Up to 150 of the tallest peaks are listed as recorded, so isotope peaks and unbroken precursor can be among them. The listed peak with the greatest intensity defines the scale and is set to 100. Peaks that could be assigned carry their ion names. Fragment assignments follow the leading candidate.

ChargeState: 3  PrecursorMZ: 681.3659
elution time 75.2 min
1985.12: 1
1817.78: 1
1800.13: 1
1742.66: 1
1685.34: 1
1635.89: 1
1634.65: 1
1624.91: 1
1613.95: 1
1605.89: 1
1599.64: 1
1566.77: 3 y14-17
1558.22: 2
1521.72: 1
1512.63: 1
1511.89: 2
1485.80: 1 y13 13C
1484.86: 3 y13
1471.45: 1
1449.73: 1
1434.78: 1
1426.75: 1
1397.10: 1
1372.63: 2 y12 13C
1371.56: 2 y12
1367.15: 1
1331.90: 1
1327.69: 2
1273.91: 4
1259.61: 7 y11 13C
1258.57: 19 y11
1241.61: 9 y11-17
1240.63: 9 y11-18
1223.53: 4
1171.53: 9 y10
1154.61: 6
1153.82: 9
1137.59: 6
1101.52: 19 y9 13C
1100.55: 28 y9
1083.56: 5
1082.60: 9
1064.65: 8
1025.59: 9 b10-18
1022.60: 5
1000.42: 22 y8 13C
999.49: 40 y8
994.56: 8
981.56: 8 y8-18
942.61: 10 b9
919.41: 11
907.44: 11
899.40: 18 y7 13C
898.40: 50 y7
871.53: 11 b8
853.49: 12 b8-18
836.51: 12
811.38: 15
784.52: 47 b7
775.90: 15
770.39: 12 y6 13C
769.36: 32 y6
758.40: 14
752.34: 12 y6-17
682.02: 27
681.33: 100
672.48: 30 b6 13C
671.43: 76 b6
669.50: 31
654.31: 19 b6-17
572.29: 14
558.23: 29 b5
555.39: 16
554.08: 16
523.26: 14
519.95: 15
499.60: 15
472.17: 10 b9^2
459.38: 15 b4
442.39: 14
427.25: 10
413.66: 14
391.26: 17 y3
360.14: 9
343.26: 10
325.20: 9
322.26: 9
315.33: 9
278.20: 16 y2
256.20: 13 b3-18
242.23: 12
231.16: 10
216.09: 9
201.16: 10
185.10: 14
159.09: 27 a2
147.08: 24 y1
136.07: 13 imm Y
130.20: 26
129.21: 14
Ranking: {"VSSK[Carbamidomethyl]VLISATTENTYLMK": "55%", "[Carbamidomethyl]-VSSKVLISATTENTYLMK": "15%"}
Observed mass: 2041.076 Da

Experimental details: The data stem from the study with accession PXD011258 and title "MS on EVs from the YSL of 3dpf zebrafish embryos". Sampled organism(s): Danio rerio. Sample details: material: extracellular vesicles. Digest: trypsin. Precursors were fragmented using HCD; instrument: LTQ Orbitrap. MS2 resolution: low (0.5 m/z tolerance).